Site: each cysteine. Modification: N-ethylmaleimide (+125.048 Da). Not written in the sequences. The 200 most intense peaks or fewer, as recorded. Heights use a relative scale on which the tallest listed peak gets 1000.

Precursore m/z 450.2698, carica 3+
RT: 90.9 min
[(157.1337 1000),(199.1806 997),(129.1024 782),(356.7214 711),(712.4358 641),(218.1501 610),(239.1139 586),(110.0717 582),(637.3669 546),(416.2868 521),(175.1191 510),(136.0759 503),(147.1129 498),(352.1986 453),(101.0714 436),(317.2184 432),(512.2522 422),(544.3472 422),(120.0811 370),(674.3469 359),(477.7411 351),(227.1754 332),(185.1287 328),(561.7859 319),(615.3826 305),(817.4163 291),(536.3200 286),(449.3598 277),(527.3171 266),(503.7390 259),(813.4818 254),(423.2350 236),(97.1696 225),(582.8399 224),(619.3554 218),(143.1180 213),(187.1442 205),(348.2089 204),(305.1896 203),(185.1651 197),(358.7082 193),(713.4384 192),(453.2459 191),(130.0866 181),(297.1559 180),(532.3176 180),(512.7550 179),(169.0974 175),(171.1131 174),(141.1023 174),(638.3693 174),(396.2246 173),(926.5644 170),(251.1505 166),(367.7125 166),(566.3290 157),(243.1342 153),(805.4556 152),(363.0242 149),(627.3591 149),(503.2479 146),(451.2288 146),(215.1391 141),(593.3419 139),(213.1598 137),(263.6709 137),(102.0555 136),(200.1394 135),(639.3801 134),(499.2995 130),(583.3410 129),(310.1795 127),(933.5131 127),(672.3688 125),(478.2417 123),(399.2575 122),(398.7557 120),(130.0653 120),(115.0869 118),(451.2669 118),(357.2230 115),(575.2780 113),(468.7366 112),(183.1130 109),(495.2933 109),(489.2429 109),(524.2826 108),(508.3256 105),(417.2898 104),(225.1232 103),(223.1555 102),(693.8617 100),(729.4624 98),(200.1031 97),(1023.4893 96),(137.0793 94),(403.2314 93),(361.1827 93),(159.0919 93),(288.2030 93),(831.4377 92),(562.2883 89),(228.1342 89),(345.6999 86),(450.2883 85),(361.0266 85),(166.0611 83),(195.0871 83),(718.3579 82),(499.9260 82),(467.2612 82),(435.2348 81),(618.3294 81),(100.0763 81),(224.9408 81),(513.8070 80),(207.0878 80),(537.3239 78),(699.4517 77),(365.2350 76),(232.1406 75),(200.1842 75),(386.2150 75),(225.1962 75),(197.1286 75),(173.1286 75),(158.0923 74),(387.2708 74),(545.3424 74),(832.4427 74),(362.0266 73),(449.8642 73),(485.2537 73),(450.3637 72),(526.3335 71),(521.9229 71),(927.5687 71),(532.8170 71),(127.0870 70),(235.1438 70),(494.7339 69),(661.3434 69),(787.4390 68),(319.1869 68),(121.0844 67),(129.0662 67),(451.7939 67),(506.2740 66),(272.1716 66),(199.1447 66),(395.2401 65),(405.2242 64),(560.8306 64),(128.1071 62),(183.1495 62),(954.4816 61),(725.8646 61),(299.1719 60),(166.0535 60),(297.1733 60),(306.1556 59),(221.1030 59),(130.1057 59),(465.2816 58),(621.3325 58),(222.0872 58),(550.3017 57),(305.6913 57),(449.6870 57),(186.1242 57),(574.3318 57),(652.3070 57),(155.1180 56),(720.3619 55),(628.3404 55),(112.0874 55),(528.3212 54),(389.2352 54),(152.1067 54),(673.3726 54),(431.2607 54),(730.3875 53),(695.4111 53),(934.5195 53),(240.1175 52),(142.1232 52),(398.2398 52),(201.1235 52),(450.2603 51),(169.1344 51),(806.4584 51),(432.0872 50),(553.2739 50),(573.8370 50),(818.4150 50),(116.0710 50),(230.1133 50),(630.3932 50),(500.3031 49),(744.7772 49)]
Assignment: ALTHITPAQVVAK, 99%
Modifications: none; Monoisotopic mass: 1347.7874 Da; Mass error: +0.1 ppm; Share of listed intensity explained: 54%; Bond coverage: 11 of 12; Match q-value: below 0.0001; Residues whose order the peaks leave open: A1-L2
Identified fragments:
101.0714 imm(Q)
110.0717 imm(H)
129.1024 y(1)-18
130.0866 y(1)-17
130.1057 y(1)-18 13C
141.1023 PA-28 internal
143.1180 VA-28 internal
147.1129 y(1)
157.1337 a(2)
169.0974 PA internal
171.1131 VA internal
185.1287 b(2)
187.1442 LT-28 internal
197.1286 LT-18 internal
199.1447 VV internal
200.1031 AQ internal
200.1394 y(2)-18
201.1235 y(2)-17
215.1391 LT internal
218.1501 y(2)
221.1030 TH-18 internal
223.1555 HI-28 internal
228.1342 QV internal
239.1139 TH internal
240.1175 TH internal 13C
251.1505 HI internal
297.1559 PAQ internal
299.1719 AQV internal
310.1795 b(6)-18^2
317.2184 y(3)
319.1869 b(6)^2
348.2089 y(7)-17^2
352.1986 LTH internal
356.7214 y(7)^2
357.2230 y(7)^2 13C
358.7082 b(7)-18^2
367.7125 b(7)^2
395.2401 a(4)
396.2246 PAQV internal
398.2398 y(8)-18^2
399.2575 y(4)-17
403.2314 b(8)^2
405.2242 b(4)-18
416.2868 y(4)
417.2898 y(4) 13C
423.2350 b(4)
453.2459 THIT internal
465.2816 LTHI internal
467.2612 b(9)^2
495.2933 PAQVV internal
508.3256 a(5)
527.3171 y(5)-17
528.3212 y(5)-17 13C
532.3176 y(10)^2
532.8170 y(10)^2 13C
536.3200 b(5)
537.3239 b(5) 13C
544.3472 y(5)
566.3290 b(11)^2
573.8370 y(11)-18^2
574.3318 y(11)-17^2
582.8399 y(11)^2
583.3410 y(11)^2 13C
615.3826 y(6)
619.3554 b(6)-18
637.3669 b(6)
638.3693 b(6) 13C
695.4111 y(7)-17
712.4358 y(7)
713.4384 y(7) 13C
787.4390 b(8)-18
805.4556 b(8)
806.4584 b(8) 13C
813.4818 y(8)
926.5644 y(9)
927.5687 y(9) 13C
933.5131 b(9)
934.5195 b(9) 13C

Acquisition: The sample was sourced from Drosophila melanogaster. Sample conditions: strain: S2R+; material: cells; genotype: control knockdown (lacZ dsRNA). Enzyme: trypsin. Run on Q Exactive Plus, fragmented with HCD.